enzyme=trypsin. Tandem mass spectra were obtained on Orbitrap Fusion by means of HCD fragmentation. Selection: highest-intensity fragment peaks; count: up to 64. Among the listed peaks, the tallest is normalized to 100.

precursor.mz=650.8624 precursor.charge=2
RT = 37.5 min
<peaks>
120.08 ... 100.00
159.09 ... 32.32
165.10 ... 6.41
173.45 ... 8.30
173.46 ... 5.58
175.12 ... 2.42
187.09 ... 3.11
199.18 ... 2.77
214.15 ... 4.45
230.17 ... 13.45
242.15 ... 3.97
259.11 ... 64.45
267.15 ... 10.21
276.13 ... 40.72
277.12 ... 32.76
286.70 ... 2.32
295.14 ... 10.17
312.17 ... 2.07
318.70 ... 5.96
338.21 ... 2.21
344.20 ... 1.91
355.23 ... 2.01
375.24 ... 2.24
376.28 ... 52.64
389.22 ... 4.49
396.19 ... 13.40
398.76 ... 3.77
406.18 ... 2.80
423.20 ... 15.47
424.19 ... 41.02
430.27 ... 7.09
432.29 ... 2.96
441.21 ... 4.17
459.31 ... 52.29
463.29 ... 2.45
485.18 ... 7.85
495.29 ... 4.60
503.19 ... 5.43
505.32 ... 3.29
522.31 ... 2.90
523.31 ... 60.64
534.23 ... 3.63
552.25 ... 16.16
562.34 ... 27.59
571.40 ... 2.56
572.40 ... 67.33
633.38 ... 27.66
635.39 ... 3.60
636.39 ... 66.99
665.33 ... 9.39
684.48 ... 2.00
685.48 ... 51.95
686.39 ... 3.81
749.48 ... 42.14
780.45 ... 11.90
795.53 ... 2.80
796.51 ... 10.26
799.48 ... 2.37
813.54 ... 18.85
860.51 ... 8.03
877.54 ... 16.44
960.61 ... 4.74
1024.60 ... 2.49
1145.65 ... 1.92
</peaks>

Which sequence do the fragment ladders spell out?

The precursor sits at m/z 650.8624 with charge 2+, so the neutral mass is 1299.710 Da.

y ladder as read from the C-terminus, with water plus a proton (19.018) as the base:
y1 376.28: +357.26 = K(+229.16)
y2 523.31: +147.03 = M(+15.99)
y3 636.39: +113.08 = L/I
y4 749.48: +113.09 = L/I
y5 877.54: +128.06 = Q
y6 1024.60: +147.06 = F
Remainder from the last y ion to MH+: 276.12 = a gap consistent with E + F

b ladder from the N-terminus, baseline proton = 1.007:
b2 277.12: +276.11 = a gap consistent with E + F
b3 424.19: +147.07 = F
b4 552.25: +128.06 = Q
b5 665.33: +113.08 = L/I
The gap from the last b ion to the whole peptide (MH+, less water) is 617.38, which corresponds to an unassigned stretch

Combined: [276.11]FQLLM(ox)K(tmt). These steps give only the mass of each gap. Each L may be isoleucine.

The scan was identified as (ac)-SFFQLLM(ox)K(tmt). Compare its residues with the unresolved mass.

(ac)-SF accounts for the 276.11 gap (calc. 276.111).
Its calculated mass is 1299.710 Da, and the precursor gives 1299.710.

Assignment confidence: 0.99
Fragment matches:
| m/z | ion |
|---|---|
| 120.08 | F immonium |
| 214.15 | internal QL-CO |
| 230.17 | whole tag |
| 242.15 | internal QL |
| 259.11 | b(2)-H2O |
| 267.15 | internal FF-CO |
| 276.13 | internal FQ |
| 277.12 | b(2) |
| 295.14 | internal FF |
| 355.23 | internal QLL |
| 375.24 | y(4)(2+) |
| 376.28 | y(1) |
| 389.22 | internal FQL |
| 396.19 | a(3) |
| 406.18 | b(3)-H2O |
| 423.20 | internal FFQ |
| 424.19 | b(3) |
| 459.31 | y(2)-CH4SO |
| 523.31 | y(2) |
| 534.23 | b(4)-H2O |
| 552.25 | b(4) |
| 572.40 | y(3)-CH4SO |
| 636.39 | y(3) |
| 665.33 | b(5) |
| 685.48 | y(4)-CH4SO |
| 749.48 | y(4) |
| 813.54 | y(5)-CH4SO |
| 860.51 | y(5)-NH3 |
| 877.54 | y(5) |
| 960.61 | y(6)-CH4SO |
| 1024.60 | y(6) |